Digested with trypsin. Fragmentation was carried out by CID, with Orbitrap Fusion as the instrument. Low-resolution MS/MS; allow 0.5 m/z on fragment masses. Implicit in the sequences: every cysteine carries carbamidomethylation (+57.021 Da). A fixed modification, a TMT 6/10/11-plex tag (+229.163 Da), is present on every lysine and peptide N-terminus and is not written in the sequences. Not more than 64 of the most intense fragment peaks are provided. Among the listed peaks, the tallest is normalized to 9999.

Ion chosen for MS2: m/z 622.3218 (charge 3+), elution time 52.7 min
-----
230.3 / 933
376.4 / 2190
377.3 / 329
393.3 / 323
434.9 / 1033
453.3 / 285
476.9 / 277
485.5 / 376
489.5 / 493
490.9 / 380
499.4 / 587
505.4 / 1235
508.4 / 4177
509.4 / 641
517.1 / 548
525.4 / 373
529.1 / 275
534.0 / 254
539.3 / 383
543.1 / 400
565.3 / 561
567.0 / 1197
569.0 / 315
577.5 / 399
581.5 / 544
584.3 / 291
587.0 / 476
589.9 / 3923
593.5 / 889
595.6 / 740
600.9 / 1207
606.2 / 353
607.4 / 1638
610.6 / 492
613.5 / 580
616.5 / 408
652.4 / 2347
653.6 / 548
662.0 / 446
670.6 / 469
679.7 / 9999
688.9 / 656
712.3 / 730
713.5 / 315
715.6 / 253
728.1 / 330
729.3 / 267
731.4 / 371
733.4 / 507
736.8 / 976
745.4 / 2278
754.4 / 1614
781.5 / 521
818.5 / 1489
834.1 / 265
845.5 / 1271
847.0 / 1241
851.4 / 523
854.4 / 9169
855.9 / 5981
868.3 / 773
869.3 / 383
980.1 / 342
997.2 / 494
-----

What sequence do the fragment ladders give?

A neutral mass of 1863.944 Da follows from the precursor at m/z 622.3218 with charge 3+.

y series read C-terminus first; origin at water plus a proton (19.018):
y1 376.4: +357.4 = K(+229.16)
y2 505.4: +129.0 = E
y3 652.4: +147.0 = F
y4 781.5: +129.1 = E
Last y ion to whole peptide (MH+): 1083.5 = residues left unassigned

The b series is read from the N-terminus and starts from a proton (1.007):
b1 393.3: +392.3 = Y with the terminal +229.16
b2 508.4: +115.1 = D
b3 565.3: +56.9 = G
b4 712.3: +147.0 = F

The complement of y 781.5 lies 372.2 from b 712.3: possibly W + W

So far the sequence reads YDGF[372.2]EFEK, with masses in place of the unread parts.

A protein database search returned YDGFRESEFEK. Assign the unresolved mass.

RES weighs 372.176, for the gap of 372.2.
Whole peptide: calculated 1863.941 Da, measured 1863.944.

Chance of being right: 0.99
Annotation: 376.4 = y(1), 377.3 = y(1) 13C, 393.3 = b(1), 434.9 = y(5)^2 or b(5)^2, 505.4 = y(2), 508.4 = b(2), 509.4 = b(2) 13C, 565.3 = b(3), 577.5 = y(7)^2, 607.4 = b(8)^2, 652.4 = y(3), 679.7 = y(9)^2, 712.3 = b(4), 745.4 = b(10)^2, 781.5 = y(4)